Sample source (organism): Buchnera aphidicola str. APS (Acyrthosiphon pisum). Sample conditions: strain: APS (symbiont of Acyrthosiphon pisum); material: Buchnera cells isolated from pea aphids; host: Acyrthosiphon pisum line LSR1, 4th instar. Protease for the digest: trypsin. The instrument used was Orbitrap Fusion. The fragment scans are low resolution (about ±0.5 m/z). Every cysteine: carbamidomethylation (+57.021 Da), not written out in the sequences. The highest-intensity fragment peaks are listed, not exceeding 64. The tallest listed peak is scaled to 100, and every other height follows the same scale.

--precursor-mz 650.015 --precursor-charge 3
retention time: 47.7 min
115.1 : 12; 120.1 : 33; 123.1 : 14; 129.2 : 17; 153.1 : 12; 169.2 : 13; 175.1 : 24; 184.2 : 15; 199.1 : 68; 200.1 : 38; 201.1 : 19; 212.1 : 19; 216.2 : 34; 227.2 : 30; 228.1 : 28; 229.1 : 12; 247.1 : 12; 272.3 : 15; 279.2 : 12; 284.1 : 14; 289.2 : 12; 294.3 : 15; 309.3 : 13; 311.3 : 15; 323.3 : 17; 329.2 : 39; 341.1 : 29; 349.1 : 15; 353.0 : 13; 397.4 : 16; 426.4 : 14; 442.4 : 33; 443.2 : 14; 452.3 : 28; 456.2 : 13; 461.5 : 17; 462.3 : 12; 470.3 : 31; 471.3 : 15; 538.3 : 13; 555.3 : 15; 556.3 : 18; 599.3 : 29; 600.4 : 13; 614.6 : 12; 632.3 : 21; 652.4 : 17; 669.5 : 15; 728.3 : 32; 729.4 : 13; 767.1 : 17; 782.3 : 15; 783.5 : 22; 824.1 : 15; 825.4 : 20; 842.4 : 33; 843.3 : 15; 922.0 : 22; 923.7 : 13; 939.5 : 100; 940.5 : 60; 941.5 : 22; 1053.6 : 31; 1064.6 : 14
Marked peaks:
- y1, 175.1
- y2, 289.2
- y3, 452.3
- y4, 599.3
- y5, 728.3
- y6, 842.4
- y7, 939.5
- y7++, 470.3
- y8, 1053.6
- b2, 227.2
- b4, 442.4
- b5, 555.3
- y6-NH3, 825.4
- a2, 199.1
- immonium F, 120.1
- y4 M+1, 600.4
- y5 M+1, 729.4
- y6 M+1, 843.3
- y7 M+1, 940.5
Putative peptide: LITNLININPNEFYNR
Chance of being right: 0.99
Chemical formula: C88H138N24O26 | Explained intensity: 44% | Bonds covered: 11 of 15 | Residues whose order the peaks leave open: T3-N4, I6-I8